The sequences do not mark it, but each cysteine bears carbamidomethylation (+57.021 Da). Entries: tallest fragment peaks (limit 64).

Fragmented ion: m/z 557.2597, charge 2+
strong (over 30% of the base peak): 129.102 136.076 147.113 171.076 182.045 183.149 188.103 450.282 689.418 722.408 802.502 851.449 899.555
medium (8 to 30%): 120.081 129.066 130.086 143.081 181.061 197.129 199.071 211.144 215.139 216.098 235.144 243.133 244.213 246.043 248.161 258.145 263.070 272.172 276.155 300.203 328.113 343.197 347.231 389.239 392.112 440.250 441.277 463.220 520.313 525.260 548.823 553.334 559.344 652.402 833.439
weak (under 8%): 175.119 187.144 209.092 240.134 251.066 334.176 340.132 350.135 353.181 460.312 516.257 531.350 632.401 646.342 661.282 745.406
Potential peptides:
1. DM[+15.9949]EYGIIEK [0.99]
PTMs: oxidation on M2
Formula: C48H76N10O18S
Mass error: -1.0 ppm
Cleavages seen: 6 of 8
From protein: Ubiquitin carboxyl-terminal hydrolase (EHI_012290, C4LTM2)
Residues: 527-535
Organism: Entamoeba histolytica
Order not shown by the fragments: D1-M2, G5-I6
Assignments: 147.113 -> y1+ | 276.155 -> y2+ | 389.239 -> y3+ | 559.344 -> y5+ | 722.408 -> y6+ | 851.449 -> y7+ | 263.070 -> b2+ | 392.112 -> b3+ | 129.102 -> y1-H2O+ | 130.086 -> y1-NH3+ | 258.145 -> y2-H2O+ | 833.439 -> y7-H2O+ | 199.071 -> b2-CH4SO+ | 328.113 -> b3-CH4SO+ | 661.282 -> b6-CH4SO+ | 525.260 -> precursor-CH4SO++ | 334.176 -> internal YGI | 350.135 -> internal EYG | 463.220 -> internal EYGI | 136.076 -> immonium Y
Likely co-fragmented peptide: NTPIGTAIVTK, 2+, precursor 557.83. Ions: 216.098 -> b2+ | 248.161 -> y2+ | 347.231 -> y3+ | 460.312 -> y4+ | 531.350 -> y5+ | 632.401 -> y6+ | 689.418 -> y7+ | 802.502 -> y8+ | 899.555 -> y9+

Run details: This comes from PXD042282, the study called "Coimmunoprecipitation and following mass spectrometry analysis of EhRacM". Sample: Entamoeba histolytica HM-1:IMSS. Recorded for this sample: strain: HM-1:IMSS; material: trophozoites; genotype: HA-EhRacM overexpression; treatment: DSP crosslinking; medium: BIS medium; extract: anti-HA co-immunoprecipitation eluate. The peptides come from proteins digested with trypsin. Acquisition instrument: Orbitrap Fusion Lumos.